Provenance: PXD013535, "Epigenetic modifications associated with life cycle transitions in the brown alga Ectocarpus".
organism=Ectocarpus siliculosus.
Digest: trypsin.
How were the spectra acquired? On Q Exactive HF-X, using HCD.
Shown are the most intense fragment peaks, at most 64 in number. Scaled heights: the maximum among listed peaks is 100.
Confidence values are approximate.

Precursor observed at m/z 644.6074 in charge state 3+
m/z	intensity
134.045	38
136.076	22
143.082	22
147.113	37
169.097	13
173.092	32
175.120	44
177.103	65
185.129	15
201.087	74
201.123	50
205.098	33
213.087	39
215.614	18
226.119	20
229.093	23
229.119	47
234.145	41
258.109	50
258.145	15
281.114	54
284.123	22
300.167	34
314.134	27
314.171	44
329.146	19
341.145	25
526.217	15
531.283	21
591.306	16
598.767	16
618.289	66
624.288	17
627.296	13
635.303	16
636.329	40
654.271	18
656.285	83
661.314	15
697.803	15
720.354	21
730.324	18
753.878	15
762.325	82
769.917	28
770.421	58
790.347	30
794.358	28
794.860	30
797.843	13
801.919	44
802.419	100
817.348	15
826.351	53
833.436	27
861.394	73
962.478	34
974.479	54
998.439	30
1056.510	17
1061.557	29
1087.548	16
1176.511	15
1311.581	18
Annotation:
y1 +D	134.05
y2 +F	281.11
b2 +AA	143.08
b3 +D	258.11
b4 +A	329.15
b9	998.44
b11++ +PT	598.77
b12++ +D	656.29
b14++ +PD	762.33
b15++ +A	797.84
b16++ +G	826.35
b16-H2O++	817.35
internal PDA	284.12
internal PTD	314.13
internal PDAG	341.15
internal PTDPD	526.22
Candidate peptides:
#1 AADAM[Oxidation]KEHQPTDPDAGFD (prob. 80%)
#2 AADAMKEH[Oxidation]QPTDPDAGFD (prob. 15%)
Positional isomers that this scan does not fully resolve.
Protein match: Uncharacterized protein (Esi_0176_0030, D8LGR3); Protein positions: 125-142; Protein's organism: Ectocarpus siliculosus